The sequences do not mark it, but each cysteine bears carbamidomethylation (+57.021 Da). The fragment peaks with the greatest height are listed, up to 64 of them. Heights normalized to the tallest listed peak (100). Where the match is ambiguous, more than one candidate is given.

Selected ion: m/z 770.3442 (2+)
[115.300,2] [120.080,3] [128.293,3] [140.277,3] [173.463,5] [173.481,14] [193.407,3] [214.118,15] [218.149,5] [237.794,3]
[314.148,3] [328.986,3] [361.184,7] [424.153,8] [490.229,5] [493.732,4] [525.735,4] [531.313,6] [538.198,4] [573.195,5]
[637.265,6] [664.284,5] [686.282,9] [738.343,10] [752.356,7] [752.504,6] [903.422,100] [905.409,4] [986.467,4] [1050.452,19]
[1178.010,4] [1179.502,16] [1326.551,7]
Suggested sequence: VNFEM[+15.9949]PCDEAIAK
Assignment confidence: 99%
Other contenders: none
Modifications: oxidation on M5
Calculated monoisotopic mass: 1538.6745 Da
Precursor mass error: -0.4 ppm
From protein: Nucleotide-sugar phosphatase (SJAG_04579, B6K773)
Protein positions: 151-163
Protein's organism: Schizosaccharomyces japonicus
Neutral mass: 1538.674 Da
Peak labels:
y2 218.149
y5 531.313
y8 903.422
y9 1050.452
y9++ 525.735
y10 1179.502
b2 214.118
b3 361.184
b4 490.229
b5 637.265
y9-CH4SO++ 493.732
precursor-CH4SO++ 738.343
internal FEM[+15.9949] 424.153
internal NFEM[+15.9949] 538.198
internal PCDEA 573.195
internal PCDEAI 686.282
immonium F 120.080

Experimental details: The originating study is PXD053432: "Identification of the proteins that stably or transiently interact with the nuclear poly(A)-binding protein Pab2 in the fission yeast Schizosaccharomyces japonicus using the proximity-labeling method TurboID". Sampled organism(s): Schizosaccharomyces japonicus. The study asks which proteins stably or transiently associate with the nuclear poly(A)-binding protein Pab2 in fission yeast Schizosaccharomyces japonicus, as part of work on Pab2's role in centromeric heterochromatin. Biotinylated proteins from a strain expressing Pab2-TurboID were compared with those from the untagged parental strain. Recorded for this sample: material: vegetative cells; genotype: Pab2-TurboID fusion; treatment: bait: Pab2-TurboID proximity labeling; extract: streptavidin enrichment of biotinylated proteins. The proteins were cleaved with trypsin. The measurements used Orbitrap Fusion as the mass spectrometer and HCD for fragmentation.